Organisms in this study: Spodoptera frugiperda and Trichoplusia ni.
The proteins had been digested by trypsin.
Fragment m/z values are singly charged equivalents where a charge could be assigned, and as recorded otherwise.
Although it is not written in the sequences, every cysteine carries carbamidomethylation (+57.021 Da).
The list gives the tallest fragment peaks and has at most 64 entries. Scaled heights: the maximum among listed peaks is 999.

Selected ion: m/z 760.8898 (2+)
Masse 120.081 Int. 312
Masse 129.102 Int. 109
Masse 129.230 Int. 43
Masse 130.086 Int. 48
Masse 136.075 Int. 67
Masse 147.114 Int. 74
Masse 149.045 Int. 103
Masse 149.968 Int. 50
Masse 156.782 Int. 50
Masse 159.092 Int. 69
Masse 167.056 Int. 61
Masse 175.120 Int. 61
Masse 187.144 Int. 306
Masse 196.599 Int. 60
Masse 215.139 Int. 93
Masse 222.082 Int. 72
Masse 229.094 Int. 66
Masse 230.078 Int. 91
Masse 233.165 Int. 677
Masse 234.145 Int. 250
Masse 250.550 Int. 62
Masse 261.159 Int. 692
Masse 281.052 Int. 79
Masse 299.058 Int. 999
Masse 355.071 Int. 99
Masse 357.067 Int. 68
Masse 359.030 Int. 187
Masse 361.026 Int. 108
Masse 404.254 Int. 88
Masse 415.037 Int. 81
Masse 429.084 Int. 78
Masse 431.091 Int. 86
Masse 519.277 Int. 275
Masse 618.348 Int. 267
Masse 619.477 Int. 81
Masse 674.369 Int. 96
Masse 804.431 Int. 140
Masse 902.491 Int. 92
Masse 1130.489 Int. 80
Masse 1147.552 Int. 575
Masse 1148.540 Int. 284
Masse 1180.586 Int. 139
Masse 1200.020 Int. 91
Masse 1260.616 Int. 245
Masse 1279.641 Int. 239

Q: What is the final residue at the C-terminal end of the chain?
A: Lysine, symbol K.

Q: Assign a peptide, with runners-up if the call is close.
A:
1. LFINNDWVDAVSK [0.99]

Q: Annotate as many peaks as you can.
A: {"F immonium": 120.081, "y1-H2O": 129.102, "y1-NH3": 130.086, "y1": 147.114, "W immonium": 159.092, "NN internal": 229.094, "ND internal": 230.078, "a2": 233.165, "y2": 234.145, "b2": 261.159, "y4": 404.254, "y5": 519.277, "y6": 618.348, "y7": 804.431, "y10": 1147.552, "y11": 1260.616}

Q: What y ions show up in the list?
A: y1, y2, y4, y5, y6, y7, y10 and y11.

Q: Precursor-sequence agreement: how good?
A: The theoretical value, m/z 760.8908, yields a relative error of -1.3 ppm.

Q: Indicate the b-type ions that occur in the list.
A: b2.

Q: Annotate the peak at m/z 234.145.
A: Ion: y2. m/z: 234.145. Corresponds to the last 2 residues (SK), charge 1+.